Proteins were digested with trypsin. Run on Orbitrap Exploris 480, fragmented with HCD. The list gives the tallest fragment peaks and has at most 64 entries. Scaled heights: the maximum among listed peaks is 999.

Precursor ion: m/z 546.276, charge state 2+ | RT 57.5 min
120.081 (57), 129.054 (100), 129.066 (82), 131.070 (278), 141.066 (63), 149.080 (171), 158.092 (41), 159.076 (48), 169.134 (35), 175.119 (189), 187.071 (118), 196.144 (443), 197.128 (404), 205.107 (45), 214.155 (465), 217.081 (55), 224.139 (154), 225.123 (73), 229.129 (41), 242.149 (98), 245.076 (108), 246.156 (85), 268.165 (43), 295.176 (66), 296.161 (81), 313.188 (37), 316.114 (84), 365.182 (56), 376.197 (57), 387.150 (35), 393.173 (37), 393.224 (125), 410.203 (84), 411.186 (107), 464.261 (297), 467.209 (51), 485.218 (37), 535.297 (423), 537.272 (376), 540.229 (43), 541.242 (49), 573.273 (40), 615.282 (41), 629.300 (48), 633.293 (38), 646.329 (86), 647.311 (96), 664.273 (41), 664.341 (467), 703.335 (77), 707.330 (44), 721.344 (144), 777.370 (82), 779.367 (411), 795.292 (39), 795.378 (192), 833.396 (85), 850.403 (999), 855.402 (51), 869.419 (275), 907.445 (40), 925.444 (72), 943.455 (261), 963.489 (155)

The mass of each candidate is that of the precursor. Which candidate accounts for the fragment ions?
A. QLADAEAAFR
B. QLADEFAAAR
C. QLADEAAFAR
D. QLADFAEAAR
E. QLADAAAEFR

QLADEAAFAR, candidate C. Matching b and y ions: 9 for A, 9 for B, 11 for C, 9 for D and 7 for E.

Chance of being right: 0.99
Labelled peaks: 850.403 -> y8; 664.341 -> y6; 214.155 -> a2; 535.297 -> y5; 779.367 -> y7; 537.272 -> p-H2O(2+); 464.261 -> y4; 175.119 -> y1; 963.489 -> y9; 224.139 -> b2-H2O; 393.224 -> y3; 187.071 -> internal AD; 245.076 -> internal DE; 411.186 -> b4-NH3; 242.149 -> b2; 647.311 -> y6-NH3; 646.329 -> y6-H2O; 246.156 -> y2; 316.114 -> internal ADE; 410.203 -> b4-H2O; 296.161 -> b3-NH3; 225.123 -> b2-NH3; 295.176 -> b3-H2O; 120.081 -> immonium F; 376.197 -> y3-NH3; 217.081 -> internal DE-CO; 159.076 -> internal AD-CO; 540.229 -> b5-NH3; 158.092 -> y1-NH3; 229.129 -> y2-NH3; 313.188 -> b3; 387.150 -> internal ADEA